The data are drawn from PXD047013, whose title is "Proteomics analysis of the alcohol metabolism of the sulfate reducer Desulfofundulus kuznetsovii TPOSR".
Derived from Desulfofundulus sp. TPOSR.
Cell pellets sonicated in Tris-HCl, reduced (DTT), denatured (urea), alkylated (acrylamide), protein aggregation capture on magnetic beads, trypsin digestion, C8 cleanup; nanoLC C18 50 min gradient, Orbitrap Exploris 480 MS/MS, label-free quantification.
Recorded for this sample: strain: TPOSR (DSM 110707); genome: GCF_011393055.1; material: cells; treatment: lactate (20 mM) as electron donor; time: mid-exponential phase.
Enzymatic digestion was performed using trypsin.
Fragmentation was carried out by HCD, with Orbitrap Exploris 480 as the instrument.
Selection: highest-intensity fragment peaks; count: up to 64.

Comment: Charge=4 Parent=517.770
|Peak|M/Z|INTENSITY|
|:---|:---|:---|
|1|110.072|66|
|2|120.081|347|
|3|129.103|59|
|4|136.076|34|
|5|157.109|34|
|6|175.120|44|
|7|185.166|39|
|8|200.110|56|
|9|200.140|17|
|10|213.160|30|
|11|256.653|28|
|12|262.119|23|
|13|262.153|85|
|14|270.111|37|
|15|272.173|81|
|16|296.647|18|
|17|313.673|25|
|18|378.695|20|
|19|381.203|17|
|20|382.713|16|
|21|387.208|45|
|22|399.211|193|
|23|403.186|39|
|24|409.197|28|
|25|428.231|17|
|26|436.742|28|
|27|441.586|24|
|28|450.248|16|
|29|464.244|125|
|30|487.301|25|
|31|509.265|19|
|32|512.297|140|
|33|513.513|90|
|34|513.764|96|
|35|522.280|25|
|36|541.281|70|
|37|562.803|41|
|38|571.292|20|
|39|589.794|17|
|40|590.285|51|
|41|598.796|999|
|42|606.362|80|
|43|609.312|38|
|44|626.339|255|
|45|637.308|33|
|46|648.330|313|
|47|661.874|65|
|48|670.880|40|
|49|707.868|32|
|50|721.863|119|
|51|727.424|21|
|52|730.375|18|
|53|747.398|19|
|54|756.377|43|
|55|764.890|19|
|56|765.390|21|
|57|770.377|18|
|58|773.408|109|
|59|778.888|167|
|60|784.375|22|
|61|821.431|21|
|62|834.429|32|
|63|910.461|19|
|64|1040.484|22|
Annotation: 175.120 is y1; 262.153 is y2; 399.211 is y3; 200.110 is y3++; 512.297 is y4; 256.653 is y4++; 626.339 is y5; 313.673 is y5++; 773.408 is y6; 387.208 is y6++; 436.742 is y7++; 571.292 is y10++; 381.203 is y10+++; 382.713 is b7++; 464.244 is b8++; 541.281 is b10++; 598.796 is b11++; 648.330 is b12++; 721.863 is b13++; 778.888 is b14++; 157.109 is y1-H2O; 609.312 is y5-NH3; 756.377 is y6-NH3; 378.695 is y6-NH3++; 428.231 is y7-NH3++; 513.764 is y9-H2O++; 747.398 is b7-NH3; 910.461 is b8-NH3; 589.794 is b11-H2O++; 590.285 is b11-NH3++; 770.377 is b14-NH3++; 513.513 is precursor-NH3++++; 262.119 is int. FN; 270.111 is int. PGD; 110.072 is H immonium; 120.081 is F immonium; 136.076 is Y immonium
Top candidate: RPPGREAYPGDVFNLHSR
Chance of being right: 99%
Elemental formula: C91H138N30O26
Monoisotopic mass: 2067.0399 Da
Intensity explained: 81%
Order not shown by the fragments: R1-A7, P9-G10